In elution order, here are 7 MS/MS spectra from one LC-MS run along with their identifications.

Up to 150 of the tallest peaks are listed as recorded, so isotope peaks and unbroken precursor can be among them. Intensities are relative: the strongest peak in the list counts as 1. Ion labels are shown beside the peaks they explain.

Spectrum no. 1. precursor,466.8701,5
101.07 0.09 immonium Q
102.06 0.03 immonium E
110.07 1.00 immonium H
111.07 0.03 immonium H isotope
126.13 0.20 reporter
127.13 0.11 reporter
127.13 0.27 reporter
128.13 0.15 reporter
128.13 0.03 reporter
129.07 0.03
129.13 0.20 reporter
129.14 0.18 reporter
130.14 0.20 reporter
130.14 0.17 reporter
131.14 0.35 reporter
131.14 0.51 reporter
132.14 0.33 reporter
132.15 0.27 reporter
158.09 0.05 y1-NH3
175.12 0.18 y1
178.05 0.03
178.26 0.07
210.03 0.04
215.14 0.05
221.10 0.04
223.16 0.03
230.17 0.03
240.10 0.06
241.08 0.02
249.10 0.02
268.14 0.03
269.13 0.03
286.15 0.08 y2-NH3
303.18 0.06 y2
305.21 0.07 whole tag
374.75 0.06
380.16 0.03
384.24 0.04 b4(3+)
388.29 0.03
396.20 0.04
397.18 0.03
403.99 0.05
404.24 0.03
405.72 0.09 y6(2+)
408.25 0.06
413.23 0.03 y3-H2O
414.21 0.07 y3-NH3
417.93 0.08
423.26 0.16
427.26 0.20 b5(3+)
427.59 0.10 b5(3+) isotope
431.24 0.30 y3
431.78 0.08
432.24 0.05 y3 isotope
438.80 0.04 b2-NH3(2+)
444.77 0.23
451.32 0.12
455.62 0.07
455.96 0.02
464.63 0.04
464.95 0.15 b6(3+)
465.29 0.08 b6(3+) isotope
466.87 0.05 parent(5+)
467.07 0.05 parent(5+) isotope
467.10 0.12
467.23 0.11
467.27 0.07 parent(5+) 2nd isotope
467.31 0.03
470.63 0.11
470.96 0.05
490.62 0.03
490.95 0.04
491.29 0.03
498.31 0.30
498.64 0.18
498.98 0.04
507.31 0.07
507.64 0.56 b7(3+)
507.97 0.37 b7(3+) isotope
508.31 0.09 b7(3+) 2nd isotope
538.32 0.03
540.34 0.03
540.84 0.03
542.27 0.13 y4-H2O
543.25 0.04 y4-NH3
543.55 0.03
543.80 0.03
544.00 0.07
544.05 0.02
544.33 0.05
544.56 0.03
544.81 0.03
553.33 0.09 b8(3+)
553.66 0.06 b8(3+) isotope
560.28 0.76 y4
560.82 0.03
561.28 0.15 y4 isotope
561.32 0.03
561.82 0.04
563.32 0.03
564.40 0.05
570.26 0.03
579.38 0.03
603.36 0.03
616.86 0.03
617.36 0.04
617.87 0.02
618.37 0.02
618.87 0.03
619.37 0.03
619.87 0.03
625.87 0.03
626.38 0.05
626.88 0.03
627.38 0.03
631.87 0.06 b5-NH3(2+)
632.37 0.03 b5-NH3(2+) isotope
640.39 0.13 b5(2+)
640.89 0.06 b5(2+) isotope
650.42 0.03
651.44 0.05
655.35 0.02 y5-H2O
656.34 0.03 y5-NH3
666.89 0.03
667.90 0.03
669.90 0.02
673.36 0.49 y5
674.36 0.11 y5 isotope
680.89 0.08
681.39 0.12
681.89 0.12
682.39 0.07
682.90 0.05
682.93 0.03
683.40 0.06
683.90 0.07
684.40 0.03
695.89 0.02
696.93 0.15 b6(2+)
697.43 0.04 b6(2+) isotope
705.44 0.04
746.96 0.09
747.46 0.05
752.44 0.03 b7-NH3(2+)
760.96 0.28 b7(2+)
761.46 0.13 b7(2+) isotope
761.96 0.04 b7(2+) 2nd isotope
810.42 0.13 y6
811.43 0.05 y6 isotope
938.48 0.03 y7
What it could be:
- (tmtpro)-RK(tmtpro)QEELQHLEQQR - confident, 99%
Molecular formula: C87[13C]14H170N28[15N]4O30
Mass error: +1.3 ppm
Share of listed intensity explained: 68%
Bonds covered: 9 of 12
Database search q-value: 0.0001
Observed mass: 2329.314 Da

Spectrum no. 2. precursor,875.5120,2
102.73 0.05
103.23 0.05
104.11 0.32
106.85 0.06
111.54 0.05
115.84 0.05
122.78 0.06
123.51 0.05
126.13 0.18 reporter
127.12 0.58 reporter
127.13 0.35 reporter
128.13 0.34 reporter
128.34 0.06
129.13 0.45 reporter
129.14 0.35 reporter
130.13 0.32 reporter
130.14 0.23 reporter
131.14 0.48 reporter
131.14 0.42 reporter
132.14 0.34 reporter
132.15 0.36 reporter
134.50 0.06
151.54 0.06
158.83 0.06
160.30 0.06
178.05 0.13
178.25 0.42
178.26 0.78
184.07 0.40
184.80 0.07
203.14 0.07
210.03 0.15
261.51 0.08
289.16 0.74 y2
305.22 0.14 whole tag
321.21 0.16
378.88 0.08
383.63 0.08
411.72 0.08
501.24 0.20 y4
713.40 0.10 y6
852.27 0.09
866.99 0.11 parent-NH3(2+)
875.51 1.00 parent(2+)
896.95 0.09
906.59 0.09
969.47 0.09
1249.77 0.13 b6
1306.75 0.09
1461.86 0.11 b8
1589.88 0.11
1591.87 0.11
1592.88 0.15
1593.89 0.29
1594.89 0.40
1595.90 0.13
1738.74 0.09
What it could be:
- (tmtpro)-NGK(tmtpro)ELVPDNR - probable, 90%
Molecular formula: C63[13C]14H130N18[15N]4O23
Mass error: +3.7 ppm
Share of listed intensity explained: 57%
Bonds covered: 3 of 9
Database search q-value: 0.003
Observed mass: 1749.009 Da

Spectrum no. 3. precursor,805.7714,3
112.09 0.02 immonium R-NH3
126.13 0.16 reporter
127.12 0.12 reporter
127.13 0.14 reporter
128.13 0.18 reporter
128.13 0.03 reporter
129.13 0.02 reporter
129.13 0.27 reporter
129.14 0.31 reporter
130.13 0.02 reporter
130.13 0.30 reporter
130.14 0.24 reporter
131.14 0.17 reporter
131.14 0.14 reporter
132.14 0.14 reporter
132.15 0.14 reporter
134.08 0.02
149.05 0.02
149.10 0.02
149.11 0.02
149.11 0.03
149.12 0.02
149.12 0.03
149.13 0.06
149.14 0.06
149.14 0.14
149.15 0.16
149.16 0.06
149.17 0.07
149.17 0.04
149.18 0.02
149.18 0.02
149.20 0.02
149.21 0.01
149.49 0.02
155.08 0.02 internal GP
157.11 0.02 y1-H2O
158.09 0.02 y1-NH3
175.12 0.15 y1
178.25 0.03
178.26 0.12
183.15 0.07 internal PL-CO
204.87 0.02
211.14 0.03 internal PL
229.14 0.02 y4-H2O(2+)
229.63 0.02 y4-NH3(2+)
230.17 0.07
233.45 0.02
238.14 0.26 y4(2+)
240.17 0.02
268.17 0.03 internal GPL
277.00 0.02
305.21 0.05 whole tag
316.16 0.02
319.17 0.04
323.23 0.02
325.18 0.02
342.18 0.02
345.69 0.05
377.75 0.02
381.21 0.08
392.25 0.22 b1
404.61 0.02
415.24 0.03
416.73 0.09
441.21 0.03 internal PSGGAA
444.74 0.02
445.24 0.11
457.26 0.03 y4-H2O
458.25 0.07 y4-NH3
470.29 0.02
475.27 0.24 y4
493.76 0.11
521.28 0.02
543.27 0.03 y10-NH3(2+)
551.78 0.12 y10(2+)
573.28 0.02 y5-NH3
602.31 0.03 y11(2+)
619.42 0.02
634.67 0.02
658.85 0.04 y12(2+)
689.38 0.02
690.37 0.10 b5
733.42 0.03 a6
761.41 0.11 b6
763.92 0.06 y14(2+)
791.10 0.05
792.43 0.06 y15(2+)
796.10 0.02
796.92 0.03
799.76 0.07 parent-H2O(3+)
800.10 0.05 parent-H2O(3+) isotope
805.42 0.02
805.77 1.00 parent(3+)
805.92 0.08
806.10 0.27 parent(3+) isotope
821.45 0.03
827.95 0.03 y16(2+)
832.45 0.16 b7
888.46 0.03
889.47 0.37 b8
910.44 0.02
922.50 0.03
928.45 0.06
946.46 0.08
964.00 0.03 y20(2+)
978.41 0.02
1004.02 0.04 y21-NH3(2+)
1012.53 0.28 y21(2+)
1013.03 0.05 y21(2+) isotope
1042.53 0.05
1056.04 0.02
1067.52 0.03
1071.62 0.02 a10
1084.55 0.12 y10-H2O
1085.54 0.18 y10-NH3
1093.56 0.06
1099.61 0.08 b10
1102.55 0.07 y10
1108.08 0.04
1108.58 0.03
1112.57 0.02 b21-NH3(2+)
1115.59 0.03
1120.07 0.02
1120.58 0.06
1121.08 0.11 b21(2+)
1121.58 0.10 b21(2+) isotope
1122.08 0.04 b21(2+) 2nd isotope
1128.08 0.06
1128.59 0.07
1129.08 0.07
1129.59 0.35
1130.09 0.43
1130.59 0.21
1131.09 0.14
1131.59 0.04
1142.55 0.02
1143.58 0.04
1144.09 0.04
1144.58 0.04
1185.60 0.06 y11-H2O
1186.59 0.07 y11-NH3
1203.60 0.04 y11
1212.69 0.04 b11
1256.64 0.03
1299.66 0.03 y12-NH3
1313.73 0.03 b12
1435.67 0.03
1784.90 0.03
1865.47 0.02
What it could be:
- (tmtpro)-SPSGGAAGPLLTPSQSLDGSRR - confident, 99%
Molecular formula: C95[13C]7H172N30[15N]2O35
Mass error: +3.5 ppm
Share of listed intensity explained: 64%
Bonds covered: 11 of 21
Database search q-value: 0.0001
Observed mass: 2414.292 Da

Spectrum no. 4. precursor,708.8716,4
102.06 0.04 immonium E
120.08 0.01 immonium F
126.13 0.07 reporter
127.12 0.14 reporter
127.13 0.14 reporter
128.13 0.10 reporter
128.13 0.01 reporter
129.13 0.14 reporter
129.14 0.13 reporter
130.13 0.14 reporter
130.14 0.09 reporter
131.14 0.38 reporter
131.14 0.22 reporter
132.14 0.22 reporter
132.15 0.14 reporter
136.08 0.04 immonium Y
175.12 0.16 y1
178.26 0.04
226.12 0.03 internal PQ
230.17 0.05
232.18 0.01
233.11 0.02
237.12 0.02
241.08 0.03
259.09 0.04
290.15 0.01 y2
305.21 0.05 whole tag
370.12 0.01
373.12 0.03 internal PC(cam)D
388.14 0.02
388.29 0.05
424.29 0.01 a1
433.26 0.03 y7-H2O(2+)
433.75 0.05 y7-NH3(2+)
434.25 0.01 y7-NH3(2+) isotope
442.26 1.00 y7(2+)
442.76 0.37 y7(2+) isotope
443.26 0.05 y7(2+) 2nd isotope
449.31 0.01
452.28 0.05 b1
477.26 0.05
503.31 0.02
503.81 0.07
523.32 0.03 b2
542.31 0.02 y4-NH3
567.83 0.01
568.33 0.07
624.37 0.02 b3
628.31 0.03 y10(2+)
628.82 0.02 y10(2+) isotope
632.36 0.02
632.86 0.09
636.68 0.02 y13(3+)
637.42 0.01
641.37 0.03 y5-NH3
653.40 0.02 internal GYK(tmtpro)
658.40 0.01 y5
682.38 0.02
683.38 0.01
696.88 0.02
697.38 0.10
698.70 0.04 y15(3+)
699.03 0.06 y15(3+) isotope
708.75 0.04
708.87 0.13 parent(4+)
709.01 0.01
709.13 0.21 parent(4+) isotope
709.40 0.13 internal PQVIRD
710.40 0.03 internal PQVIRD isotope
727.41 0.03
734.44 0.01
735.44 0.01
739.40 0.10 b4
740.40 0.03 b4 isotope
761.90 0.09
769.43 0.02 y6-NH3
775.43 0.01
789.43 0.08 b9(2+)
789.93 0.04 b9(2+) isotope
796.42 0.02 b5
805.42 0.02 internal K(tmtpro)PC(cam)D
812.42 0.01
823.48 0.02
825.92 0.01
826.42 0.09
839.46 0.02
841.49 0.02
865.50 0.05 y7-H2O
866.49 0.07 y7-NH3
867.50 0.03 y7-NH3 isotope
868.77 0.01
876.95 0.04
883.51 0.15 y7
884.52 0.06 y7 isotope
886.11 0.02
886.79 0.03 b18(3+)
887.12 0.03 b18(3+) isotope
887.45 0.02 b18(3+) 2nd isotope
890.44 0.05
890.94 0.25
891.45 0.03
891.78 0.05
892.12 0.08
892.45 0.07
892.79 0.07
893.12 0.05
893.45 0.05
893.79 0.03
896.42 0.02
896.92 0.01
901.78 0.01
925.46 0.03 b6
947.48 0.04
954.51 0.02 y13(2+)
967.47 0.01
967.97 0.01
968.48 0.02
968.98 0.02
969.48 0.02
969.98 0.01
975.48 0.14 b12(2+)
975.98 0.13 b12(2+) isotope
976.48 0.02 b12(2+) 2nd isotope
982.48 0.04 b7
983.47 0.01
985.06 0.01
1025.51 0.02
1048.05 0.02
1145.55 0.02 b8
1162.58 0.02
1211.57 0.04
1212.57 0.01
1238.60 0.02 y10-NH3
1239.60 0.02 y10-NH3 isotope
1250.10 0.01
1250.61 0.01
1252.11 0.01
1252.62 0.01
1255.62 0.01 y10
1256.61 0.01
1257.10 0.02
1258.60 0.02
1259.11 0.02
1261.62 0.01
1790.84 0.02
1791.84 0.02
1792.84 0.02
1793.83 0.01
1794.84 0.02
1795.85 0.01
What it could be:
- (tmtpro)-FATDGEGYK(tmtpro)PC(cam)DPQVIRDR - confident, 99%
Molecular formula: C111[13C]14H196N30[15N]4O38S
Mass error: +1.8 ppm
Share of listed intensity explained: 70%
Bonds covered: 13 of 18
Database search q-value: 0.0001
Observed mass: 2831.457 Da

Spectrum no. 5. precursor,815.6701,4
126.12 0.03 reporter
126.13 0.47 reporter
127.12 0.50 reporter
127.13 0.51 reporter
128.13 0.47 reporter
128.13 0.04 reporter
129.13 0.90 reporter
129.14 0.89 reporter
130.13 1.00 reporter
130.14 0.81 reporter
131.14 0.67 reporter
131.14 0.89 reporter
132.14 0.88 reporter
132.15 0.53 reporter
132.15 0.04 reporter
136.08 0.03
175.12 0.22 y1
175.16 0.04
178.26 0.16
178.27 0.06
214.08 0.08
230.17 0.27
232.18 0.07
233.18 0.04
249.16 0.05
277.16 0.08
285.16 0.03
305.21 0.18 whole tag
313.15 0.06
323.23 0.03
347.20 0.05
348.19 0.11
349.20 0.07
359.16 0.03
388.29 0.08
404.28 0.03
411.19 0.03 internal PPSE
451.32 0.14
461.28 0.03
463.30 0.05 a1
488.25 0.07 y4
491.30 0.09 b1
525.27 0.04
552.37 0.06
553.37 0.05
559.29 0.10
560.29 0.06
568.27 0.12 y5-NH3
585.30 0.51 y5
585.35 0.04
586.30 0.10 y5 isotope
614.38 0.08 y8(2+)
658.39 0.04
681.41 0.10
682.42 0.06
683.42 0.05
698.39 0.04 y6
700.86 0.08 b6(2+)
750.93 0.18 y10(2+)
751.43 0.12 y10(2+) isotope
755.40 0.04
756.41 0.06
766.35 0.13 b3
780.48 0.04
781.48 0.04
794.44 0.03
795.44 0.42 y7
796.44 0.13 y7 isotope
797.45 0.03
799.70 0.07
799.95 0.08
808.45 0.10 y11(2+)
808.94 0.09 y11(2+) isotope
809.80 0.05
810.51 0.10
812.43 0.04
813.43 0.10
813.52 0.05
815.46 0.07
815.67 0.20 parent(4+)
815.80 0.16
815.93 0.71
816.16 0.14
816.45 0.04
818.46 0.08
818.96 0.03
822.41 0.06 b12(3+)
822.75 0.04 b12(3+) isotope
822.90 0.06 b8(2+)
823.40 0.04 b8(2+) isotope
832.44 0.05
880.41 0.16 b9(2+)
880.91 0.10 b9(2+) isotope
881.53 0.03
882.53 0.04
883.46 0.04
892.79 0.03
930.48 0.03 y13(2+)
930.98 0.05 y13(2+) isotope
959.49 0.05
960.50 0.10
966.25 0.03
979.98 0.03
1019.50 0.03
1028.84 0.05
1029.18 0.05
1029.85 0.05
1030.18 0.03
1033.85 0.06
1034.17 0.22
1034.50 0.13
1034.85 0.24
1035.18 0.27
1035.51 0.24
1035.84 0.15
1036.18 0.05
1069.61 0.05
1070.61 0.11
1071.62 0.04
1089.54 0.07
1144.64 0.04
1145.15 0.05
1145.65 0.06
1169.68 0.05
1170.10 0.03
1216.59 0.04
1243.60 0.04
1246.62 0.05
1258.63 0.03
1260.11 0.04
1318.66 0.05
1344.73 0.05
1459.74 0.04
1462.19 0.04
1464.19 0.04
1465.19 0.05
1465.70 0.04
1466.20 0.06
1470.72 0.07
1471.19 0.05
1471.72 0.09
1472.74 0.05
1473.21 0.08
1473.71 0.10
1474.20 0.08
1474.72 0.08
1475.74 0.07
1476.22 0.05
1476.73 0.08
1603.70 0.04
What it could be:
- (tmtpro)-WC(cam)DK(tmtpro)SDEDDWSK(tmtpro)PLPPSER - confident, 99%
Molecular formula: C125[13C]21H222N30[15N]6O45S
Mass error: +2.3 ppm
Share of listed intensity explained: 61%
Bonds covered: 11 of 18
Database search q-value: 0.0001
Observed mass: 3258.651 Da

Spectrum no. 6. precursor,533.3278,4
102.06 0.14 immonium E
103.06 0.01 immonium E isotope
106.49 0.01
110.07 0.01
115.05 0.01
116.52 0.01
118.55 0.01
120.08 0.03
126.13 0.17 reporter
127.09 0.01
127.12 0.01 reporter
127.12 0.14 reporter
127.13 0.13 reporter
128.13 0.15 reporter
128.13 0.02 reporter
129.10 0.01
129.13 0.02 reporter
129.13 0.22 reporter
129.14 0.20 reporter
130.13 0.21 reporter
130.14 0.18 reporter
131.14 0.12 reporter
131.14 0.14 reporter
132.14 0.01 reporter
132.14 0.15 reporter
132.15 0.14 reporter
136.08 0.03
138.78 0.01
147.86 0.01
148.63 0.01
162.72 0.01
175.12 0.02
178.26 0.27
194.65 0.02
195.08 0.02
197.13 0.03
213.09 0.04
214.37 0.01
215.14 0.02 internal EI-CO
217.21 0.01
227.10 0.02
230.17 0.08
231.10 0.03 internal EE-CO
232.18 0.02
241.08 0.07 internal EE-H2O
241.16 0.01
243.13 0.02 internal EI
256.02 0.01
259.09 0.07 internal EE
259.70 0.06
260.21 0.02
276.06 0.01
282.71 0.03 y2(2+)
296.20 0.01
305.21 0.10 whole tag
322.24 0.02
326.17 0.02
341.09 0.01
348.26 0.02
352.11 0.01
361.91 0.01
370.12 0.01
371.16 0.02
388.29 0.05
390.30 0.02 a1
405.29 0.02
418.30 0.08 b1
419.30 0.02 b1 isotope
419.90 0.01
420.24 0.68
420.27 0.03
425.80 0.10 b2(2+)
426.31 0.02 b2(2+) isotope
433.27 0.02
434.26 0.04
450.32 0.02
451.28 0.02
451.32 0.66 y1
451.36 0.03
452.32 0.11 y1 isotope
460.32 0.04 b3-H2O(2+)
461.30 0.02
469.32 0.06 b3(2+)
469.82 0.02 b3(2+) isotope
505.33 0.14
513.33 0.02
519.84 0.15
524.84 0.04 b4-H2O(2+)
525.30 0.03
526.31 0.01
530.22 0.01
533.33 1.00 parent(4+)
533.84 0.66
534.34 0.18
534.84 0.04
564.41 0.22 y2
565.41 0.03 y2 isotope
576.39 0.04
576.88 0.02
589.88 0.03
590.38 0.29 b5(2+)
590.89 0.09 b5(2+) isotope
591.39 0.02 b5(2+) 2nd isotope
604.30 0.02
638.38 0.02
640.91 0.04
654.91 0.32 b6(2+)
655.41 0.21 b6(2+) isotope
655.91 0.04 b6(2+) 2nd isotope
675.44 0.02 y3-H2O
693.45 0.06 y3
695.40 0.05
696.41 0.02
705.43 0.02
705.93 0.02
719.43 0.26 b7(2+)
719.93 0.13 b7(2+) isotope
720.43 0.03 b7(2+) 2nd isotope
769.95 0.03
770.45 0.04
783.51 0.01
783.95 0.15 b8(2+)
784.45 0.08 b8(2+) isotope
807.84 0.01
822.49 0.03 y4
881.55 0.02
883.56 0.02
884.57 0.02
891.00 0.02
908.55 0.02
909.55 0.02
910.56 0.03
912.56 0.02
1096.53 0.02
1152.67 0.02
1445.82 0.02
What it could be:
- (tmtpro)-LK(tmtpro)SEIEEELK(tmtpro) - confident, 99%
Molecular formula: C77[13C]21H167N15[15N]6O29
Mass error: +2.6 ppm
Share of listed intensity explained: 64%
Bonds covered: 8 of 9
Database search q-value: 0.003
Observed mass: 2129.282 Da

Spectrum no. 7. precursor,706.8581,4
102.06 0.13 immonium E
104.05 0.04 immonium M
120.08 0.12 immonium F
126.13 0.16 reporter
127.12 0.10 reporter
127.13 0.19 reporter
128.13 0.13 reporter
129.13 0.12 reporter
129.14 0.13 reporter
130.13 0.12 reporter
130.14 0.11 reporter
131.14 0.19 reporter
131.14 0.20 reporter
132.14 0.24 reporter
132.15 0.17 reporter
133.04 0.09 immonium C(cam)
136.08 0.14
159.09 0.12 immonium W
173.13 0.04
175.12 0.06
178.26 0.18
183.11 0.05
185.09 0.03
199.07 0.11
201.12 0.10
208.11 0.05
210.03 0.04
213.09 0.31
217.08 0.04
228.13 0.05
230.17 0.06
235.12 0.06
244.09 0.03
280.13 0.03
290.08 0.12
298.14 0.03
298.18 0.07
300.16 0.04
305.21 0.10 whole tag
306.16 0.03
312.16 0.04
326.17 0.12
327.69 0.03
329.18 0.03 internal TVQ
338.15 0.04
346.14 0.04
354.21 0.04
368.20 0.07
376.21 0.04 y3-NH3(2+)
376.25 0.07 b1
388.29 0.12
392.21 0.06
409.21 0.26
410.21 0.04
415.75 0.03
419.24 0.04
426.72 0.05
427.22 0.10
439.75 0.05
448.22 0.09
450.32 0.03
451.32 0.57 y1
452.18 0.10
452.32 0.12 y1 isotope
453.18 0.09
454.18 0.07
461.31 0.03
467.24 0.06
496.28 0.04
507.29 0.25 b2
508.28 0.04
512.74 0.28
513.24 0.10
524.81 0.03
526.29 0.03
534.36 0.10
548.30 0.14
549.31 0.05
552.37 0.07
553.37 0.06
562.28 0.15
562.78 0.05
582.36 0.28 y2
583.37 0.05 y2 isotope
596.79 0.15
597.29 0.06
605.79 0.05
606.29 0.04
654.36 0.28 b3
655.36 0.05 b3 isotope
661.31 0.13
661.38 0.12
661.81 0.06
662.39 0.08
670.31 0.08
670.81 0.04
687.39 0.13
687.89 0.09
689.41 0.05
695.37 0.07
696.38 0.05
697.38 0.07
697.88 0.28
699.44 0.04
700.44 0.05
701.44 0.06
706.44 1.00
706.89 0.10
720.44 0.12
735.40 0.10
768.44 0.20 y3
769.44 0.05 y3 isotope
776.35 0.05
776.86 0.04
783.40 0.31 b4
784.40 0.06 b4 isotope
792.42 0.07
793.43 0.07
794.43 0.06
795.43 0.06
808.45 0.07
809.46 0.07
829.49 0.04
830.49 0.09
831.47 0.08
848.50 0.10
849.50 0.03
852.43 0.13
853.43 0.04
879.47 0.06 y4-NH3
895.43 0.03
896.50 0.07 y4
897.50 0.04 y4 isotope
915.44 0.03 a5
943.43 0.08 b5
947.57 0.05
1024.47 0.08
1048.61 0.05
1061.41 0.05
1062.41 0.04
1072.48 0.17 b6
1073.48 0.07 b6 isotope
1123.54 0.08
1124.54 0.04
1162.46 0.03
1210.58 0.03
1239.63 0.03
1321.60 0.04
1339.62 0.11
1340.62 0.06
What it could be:
- (tmtpro)-AMFEC(cam)EVSEP(ox)DITVQWMK(tmtpro) - probable, 90%
Molecular formula: C112[13C]14H196N24[15N]4O38S3
Mass error: +9.0 ppm
Share of listed intensity explained: 37%
Bonds covered: 10 of 17
Observed mass: 2823.403 Da

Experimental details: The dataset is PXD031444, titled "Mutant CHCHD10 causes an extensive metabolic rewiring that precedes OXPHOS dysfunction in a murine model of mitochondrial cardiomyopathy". The sample was obtained from Mus musculus. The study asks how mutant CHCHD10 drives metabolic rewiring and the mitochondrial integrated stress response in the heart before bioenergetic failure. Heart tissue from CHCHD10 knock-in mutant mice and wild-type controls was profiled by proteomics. Sample conditions: material: heart. The digestion used trypsin. Fragment spectra were generated by HCD and measured on Orbitrap Fusion Lumos.